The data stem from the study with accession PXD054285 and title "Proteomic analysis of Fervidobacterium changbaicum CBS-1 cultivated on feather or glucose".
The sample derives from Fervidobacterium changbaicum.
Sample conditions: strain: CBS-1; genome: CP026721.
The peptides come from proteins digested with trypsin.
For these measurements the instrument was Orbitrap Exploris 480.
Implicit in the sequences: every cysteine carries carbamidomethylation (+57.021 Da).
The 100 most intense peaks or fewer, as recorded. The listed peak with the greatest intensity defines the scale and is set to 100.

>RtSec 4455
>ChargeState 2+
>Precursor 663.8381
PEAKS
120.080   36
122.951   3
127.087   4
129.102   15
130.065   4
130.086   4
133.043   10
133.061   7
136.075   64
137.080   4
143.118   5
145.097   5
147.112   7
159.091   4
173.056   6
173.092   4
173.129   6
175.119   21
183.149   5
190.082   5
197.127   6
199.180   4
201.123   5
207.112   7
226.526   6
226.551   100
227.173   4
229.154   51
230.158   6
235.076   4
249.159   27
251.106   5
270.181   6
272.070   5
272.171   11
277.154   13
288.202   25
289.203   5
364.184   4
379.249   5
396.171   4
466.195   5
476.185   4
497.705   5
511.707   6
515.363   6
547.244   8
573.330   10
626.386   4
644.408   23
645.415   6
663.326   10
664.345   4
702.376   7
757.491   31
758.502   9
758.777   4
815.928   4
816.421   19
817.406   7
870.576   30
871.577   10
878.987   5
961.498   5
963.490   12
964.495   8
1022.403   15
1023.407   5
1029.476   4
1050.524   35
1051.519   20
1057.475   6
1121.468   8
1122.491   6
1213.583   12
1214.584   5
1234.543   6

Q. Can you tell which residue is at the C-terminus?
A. Arginine, written R.

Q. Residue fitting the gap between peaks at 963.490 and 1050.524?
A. Here the gap is 87.034, a match for serine (S) with its residue mass of 87.032.

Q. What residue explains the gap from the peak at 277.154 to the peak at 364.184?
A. Difference 87.030, in line with serine (S) (residue mass 87.032).

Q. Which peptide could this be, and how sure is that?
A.
1) IYSFNEGLDLR (confidence 99%)

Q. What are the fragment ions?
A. 175.12: y1; 288.20: y2; 573.33: y5; 702.38: y6; 816.42: y7; 963.49: y8; 1050.52: y9; 1213.58: y10; 277.15: b2; 364.18: b3; 249.16: a2; 120.08: immonium F; 136.08: immonium Y; 137.08: immonium Y 13C; 289.20: y2 13C; 964.50: y8 13C; 1051.52: y9 13C; 1214.58: y10 13C
Apparently also in the isolation window: SM(ox)DDRIGCAVIIEVLKR, 3+, precursor 664.35. Ions: 235.08: b2; 515.36: y4; 644.41: y5; 757.49: y6; 870.58: y7; 1022.40: b9; 1121.47: b10